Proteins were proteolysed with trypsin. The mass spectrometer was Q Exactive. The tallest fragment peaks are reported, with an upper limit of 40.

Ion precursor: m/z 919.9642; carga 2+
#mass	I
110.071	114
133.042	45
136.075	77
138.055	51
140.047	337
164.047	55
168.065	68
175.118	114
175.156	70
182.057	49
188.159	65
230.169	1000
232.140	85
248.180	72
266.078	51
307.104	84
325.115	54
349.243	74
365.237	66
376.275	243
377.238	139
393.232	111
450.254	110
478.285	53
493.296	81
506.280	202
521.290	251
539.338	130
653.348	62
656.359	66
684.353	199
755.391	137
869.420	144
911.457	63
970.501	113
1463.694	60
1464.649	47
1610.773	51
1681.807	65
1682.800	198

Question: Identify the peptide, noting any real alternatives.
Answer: [+229.1629]-FEFTDSGGTEYK[+229.1629] (almost certain, 99%)

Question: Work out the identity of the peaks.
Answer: 230.169 (whole tag); 376.275 (y1); 506.280 (b2); 869.420 (b5); 377.238 (b1); 539.338 (y2); 970.501 (y7); 136.075 (immonium Y); 349.243 (a1); 911.457 (precursor-17(2+)); 653.348 (b3); 478.285 (a2)